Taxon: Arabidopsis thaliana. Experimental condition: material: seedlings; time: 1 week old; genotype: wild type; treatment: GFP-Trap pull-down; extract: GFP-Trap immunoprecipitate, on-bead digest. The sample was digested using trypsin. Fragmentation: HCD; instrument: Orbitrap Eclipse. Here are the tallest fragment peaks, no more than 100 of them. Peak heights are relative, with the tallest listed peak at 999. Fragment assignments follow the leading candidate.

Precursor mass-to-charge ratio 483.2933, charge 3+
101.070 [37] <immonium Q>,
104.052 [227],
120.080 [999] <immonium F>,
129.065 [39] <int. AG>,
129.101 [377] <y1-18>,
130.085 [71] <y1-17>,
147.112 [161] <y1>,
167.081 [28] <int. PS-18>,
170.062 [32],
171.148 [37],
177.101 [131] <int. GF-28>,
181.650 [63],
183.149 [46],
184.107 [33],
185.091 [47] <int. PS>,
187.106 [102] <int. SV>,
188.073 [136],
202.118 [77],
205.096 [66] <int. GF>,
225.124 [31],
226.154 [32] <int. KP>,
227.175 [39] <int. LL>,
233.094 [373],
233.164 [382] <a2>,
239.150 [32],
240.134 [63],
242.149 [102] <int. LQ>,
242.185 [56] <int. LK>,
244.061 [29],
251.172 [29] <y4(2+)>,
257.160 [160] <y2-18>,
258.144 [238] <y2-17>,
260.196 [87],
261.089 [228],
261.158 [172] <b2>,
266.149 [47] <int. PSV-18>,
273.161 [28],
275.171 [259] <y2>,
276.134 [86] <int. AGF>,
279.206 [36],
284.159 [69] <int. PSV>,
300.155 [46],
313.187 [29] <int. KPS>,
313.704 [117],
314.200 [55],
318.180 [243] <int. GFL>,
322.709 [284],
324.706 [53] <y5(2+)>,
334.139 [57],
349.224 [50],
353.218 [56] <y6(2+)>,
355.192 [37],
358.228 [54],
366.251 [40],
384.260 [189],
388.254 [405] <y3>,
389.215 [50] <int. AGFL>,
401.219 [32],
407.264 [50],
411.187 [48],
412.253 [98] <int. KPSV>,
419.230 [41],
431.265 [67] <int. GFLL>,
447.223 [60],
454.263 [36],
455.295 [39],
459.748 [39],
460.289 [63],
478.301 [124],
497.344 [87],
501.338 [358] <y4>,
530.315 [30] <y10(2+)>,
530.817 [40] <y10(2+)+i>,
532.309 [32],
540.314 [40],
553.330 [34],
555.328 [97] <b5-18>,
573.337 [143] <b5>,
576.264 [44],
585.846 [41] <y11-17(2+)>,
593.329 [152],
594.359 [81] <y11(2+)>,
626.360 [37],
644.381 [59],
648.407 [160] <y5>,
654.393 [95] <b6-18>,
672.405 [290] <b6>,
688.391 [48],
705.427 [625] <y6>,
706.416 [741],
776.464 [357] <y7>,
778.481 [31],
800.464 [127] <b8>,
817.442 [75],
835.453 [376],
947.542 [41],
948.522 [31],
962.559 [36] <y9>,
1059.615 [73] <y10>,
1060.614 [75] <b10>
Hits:
1. FLKPSVAGFLLQK (0.99)
Modified residues: none; Formula: C71H114N16O16; Calculated mass: 1446.8599 Da; Residues the ladder does not order: F1-L2
Likely interfering peptide: MELDAFLK, 2+, precursor 483.75. Ions: y2 260.196, b2 261.089, y3 407.264, y4 478.301, y5 593.329, y7 835.453